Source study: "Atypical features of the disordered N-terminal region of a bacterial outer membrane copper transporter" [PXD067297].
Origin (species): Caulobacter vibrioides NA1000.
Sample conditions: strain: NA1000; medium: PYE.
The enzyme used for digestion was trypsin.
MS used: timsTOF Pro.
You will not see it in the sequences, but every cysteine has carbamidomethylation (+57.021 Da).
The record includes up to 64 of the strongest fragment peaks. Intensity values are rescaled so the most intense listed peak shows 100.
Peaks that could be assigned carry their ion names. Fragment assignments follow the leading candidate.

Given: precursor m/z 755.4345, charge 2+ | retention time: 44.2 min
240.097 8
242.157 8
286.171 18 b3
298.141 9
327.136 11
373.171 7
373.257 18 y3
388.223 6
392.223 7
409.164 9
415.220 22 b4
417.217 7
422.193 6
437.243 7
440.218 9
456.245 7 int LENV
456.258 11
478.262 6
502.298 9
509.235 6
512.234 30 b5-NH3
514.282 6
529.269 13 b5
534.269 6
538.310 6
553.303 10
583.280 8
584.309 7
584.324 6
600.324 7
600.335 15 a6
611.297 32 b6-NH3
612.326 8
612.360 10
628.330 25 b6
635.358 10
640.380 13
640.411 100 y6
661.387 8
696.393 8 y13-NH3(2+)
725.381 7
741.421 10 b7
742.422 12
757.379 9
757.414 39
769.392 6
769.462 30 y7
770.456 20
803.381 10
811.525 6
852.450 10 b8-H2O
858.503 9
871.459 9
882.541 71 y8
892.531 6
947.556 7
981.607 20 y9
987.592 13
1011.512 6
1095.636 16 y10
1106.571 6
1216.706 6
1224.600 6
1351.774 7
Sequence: TALENVIEGPIVVR
Match probability: 99%
Modified residues: none
Monoisotopic mass: 1508.8562 Da
Mass error: -1.2 ppm
Intensity explained: 52%
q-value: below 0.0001
Protein: Cystine transport ATP-binding protein (CCNA_01506, A0A0H3C7I6)
Residues: 95-108
Neutral mass: 1508.854 Da
Order taken from the database: T1-L3, G9-I11, V12-R14